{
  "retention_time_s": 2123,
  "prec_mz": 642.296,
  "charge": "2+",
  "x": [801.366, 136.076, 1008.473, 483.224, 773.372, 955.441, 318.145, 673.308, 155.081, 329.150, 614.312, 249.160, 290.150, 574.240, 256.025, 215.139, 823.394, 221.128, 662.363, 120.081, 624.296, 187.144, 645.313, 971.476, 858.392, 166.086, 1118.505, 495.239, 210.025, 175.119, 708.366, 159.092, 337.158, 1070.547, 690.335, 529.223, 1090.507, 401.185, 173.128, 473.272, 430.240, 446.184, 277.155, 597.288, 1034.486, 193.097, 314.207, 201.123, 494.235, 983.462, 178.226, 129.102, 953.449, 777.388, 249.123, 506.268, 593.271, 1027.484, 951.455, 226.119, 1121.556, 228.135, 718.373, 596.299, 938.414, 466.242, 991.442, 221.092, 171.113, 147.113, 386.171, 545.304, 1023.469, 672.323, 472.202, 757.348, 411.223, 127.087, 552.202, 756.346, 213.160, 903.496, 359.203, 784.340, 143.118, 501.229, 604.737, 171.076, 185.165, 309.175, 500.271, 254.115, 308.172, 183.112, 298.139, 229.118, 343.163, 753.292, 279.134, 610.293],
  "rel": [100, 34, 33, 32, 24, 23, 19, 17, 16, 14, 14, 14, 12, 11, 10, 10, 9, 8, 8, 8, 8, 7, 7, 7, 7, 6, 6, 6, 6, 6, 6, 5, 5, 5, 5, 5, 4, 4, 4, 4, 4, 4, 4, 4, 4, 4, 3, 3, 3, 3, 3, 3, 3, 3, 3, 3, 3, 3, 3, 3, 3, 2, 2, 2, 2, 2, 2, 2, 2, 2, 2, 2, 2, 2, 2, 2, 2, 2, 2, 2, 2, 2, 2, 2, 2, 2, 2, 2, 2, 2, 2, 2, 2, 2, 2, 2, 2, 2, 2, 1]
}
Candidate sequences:
1) RC[Carbamidomethyl]EQVQPGYF	0.99
Intensity explained: 53%
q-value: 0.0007
Taxon: Homo sapiens
Specificity: one end was not made by the enzyme
Order not fixed by the main ion series: R1-E3
Labelled peaks: 166.086 y1 | 329.150 y2 | 386.171 y3 | 483.224 y4 | 446.184 b3 | 574.240 b4 | 673.308 b5 | 337.158 b5^2 | 801.366 b6 | 401.185 b6^2 | 955.441 b8 | 1118.505 b9 | 784.340 b6-NH3 | 938.414 b8-NH3 | 645.313 a5 | 773.372 a6 | 1090.507 a9 | 127.087 internal PG-CO | 155.081 internal PG | 193.097 internal GY-CO | 221.092 internal GY | 226.119 internal QP | 228.135 internal QV | 318.145 internal PGY | 120.081 immonium F | 136.076 immonium Y

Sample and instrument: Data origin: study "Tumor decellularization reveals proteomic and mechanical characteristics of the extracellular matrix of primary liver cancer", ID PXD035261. The sample was sourced from Homo sapiens. The peptides come from proteins digested with trypsin. Spectra were recorded on Orbitrap Fusion Lumos using HCD fragmentation.